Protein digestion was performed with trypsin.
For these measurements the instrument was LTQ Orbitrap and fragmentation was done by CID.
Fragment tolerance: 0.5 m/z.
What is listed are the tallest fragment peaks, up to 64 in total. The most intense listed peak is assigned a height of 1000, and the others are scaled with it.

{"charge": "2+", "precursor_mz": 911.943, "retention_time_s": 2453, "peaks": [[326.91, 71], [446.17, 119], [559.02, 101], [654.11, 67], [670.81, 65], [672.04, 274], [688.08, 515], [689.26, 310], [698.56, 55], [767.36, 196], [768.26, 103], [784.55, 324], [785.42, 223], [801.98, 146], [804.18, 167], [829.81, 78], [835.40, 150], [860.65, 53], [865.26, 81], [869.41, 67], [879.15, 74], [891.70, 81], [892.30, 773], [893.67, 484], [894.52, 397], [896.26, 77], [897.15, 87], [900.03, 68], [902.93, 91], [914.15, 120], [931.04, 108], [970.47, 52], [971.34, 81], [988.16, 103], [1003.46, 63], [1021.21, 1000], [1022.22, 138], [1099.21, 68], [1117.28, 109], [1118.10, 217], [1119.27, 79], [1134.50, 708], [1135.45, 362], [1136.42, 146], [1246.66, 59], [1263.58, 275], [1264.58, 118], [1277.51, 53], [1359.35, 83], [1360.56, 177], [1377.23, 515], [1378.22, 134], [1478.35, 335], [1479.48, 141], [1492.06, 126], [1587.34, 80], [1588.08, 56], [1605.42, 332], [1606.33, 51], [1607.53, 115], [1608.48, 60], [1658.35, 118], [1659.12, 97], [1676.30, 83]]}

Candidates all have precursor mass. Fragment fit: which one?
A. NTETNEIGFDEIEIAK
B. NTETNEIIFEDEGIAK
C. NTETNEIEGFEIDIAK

C = NTETNEIEGFEIDIAK. Matched fragment ions of the b and y series: 12 for A, 12 for B and 18 for C.

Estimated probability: 99%
Marked peaks: y9 at 1021.21 | y8 at 892.30 | y10 at 1134.50 | y6 at 688.08 | y12 or b12 at 1377.23 | y10 M+1 at 1135.45 | y13 at 1478.35 | b14 at 1605.42 | y11 at 1263.58 | b6-NH3 at 672.04 | b10-NH3 at 1118.10 | y14++ at 804.18 | y7 at 835.40 | b7 at 801.98 | y13 M+1 at 1479.48 | y9 M+1 at 1022.22 | b8-NH3 at 914.15 | b15-H2O at 1658.35 | y11 M+1 at 1264.58 | y14 at 1607.53 | b10-H2O or y10-NH3 at 1117.28 | b8 at 931.04 | b9 at 988.16 | y5 at 559.02 | precursor-H2O++ at 902.93 | b12-H2O or y12-H2O at 1359.35 | b15 at 1676.30 | b14-H2O at 1587.34 | b10-NH3 M+1 at 1119.27 | b3-H2O at 326.91 | b6-H2O at 670.81 | y14 M+1 at 1608.48 | b14 M+1 at 1606.33